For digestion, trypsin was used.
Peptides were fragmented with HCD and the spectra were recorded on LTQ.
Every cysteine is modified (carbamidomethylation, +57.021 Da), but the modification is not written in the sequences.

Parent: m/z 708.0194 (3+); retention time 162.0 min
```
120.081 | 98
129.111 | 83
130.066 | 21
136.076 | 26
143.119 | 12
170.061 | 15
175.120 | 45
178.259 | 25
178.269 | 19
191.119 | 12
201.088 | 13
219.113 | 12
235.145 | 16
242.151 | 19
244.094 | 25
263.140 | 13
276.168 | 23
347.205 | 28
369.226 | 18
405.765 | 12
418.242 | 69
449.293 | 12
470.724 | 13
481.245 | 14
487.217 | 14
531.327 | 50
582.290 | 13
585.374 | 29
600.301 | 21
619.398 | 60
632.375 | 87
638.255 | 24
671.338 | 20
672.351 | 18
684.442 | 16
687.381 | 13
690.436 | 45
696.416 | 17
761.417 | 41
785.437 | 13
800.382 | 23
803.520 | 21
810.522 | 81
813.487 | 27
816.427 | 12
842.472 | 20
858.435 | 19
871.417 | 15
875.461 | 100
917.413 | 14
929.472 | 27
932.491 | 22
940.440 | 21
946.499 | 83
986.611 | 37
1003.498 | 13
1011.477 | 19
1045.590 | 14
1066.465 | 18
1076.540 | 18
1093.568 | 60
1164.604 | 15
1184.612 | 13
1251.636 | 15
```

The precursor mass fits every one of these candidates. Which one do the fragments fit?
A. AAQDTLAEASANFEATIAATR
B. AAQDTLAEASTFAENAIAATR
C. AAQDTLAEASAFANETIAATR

C
The number of matched b and y ions is 14 for A, 12 for B and 17 for C.

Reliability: 0.99
Peak identities:
mz,ion
875.461,y8+
120.081,F immonium
632.375,y6+
946.499,y9+
418.242,y4+
1093.568,y10+
531.327,y5+
175.120,y1+
761.417,y7+
347.205,y3+
929.472,y9-NH3+
244.094,internal-QD
800.382,b8+
276.168,y2+
600.301,b6+
940.440,b10-H2O+
671.338,b7+
858.435,y8-NH3+
1011.477,b11-H2O+
1076.540,y10-NH3+
871.417,b9+
1164.604,y11+
1251.636,y12+
487.217,b5+
582.290,b6-H2O+
201.088,internal-AE
191.119,internal-AF-CO
219.113,internal-AF